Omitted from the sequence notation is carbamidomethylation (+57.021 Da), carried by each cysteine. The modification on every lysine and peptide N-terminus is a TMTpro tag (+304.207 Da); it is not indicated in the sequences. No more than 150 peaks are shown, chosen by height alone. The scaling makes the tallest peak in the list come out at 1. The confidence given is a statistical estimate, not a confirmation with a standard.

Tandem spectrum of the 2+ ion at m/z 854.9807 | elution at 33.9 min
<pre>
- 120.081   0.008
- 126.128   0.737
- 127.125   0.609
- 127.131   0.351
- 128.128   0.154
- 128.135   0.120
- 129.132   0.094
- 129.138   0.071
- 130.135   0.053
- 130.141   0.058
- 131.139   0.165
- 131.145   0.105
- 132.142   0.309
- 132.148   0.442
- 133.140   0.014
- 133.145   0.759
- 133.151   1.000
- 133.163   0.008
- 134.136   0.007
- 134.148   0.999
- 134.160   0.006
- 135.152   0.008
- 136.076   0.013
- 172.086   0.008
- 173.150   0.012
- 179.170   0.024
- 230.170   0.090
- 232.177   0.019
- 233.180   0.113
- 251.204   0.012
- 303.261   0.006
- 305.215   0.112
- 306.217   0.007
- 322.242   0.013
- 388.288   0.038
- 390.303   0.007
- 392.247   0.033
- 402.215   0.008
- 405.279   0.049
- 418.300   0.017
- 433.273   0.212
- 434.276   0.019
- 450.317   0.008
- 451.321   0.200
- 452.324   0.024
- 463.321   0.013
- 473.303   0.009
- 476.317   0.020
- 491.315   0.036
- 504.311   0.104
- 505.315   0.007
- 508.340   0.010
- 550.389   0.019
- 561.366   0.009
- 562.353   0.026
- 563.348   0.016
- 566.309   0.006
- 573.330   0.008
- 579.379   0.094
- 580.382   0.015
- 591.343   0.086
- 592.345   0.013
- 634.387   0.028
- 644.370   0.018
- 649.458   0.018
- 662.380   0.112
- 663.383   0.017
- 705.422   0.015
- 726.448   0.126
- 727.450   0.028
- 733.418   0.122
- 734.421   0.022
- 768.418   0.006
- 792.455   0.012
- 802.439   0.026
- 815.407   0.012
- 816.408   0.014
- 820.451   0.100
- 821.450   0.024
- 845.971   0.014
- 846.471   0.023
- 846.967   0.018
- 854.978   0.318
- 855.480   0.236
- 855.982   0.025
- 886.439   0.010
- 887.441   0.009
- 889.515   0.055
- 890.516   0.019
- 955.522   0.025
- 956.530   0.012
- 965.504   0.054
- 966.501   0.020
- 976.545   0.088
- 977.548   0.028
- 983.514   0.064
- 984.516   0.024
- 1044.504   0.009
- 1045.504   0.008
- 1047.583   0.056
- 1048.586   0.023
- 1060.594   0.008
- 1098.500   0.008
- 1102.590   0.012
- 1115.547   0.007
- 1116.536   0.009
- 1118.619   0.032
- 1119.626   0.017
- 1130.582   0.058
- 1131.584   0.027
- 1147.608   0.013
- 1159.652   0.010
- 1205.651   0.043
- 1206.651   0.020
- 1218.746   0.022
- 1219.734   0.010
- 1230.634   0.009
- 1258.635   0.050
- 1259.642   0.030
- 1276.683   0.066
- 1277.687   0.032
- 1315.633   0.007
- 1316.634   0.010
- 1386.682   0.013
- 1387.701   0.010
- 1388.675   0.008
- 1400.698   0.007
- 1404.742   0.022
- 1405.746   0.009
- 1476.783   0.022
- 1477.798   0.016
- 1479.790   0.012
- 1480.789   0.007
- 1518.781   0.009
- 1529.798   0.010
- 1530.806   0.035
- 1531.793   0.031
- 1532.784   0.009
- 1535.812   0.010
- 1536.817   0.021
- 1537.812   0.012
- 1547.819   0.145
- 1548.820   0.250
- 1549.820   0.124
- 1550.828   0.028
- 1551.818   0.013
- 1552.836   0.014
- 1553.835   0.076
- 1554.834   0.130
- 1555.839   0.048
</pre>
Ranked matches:
* QASAASYFQK, 0.99
PTMs: only the fixed ones; Formula: C65[13C]14H123N15[15N]4O22; Calculated monoisotopic mass: 1707.9441 Da; Error: +1.6 ppm; Source protein: WD repeat and HMG-box DNA-binding protein 1 (WDHD1, O75717); Taxon: Homo sapiens; Measured neutral mass: 1707.947 Da; Order not fixed by the main ion series: none
Marked peaks: 120.081 immonium F, 126.128 reporter ion, 127.125 reporter ion, 127.131 reporter ion, 128.128 reporter ion, 128.135 reporter ion, 129.132 reporter ion, 129.138 reporter ion, 130.135 reporter ion, 130.141 reporter ion, 131.139 reporter ion, 131.145 reporter ion, 132.142 reporter ion, 132.148 reporter ion, 133.140 reporter ion, 133.145 reporter ion, 133.151 reporter ion, 134.148 reporter ion, 134.160 reporter ion, 135.152 reporter ion, 136.076 immonium Y, 305.215 whole tag, 306.217 whole tag M+1, 405.279 a1, 433.273 b1, 434.276 b1 M+1, 451.321 y1, 452.324 y1 M+1, 476.317 a2, 504.311 b2, 505.315 b2 M+1, 561.366 y2-H2O, 562.353 y2-NH3, 563.348 a3, 573.330 b3-H2O, 579.379 y2, 580.382 y2 M+1, 591.343 b3, 592.345 b3 M+1, 634.387 a4, 644.370 b4-H2O, 662.380 b4, 663.383 b4 M+1, 705.422 a5, 726.448 y3, 727.450 y3 M+1, 733.418 b5, 734.421 b5 M+1, 792.455 a6, 802.439 b6-H2O, 820.451 b6, 821.450 b6 M+1, 845.971 p-H2O 2+, 846.471 p-NH3 2+, 846.967 p-NH3 2+ M+1, 854.978 p 2+, 855.480 p 2+ M+1, 855.982 p 2+ M+2, 889.515 y4, 890.516 y4 M+1, 955.522 a7, 956.530 a7 M+1, 965.504 b7-H2O, 966.501 b7-H2O M+1, 976.545 y5, 977.548 y5 M+1, 983.514 b7, 984.516 b7 M+1, 1047.583 y6, 1048.586 y6 M+1, 1102.590 a8, 1118.619 y7, 1119.626 y7 M+1, 1130.582 b8, 1131.584 b8 M+1, 1205.651 y8, 1206.651 y8 M+1, 1258.635 b9, 1259.642 b9 M+1, 1276.683 y9, 1277.687 y9 M+1

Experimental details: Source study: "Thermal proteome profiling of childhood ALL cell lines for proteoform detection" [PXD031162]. The material is from Homo sapiens. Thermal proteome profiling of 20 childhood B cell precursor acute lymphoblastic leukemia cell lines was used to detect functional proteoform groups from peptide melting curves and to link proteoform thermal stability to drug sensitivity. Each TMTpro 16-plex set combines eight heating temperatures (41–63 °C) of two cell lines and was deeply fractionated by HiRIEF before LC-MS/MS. Sample conditions: material: cells; health: childhood B cell precursor acute lymphoblastic leukemia; extract: soluble protein after heat treatment; fraction: 56. Proteins were digested with trypsin. The spectra come from Q Exactive HF, and fragmentation was by HCD.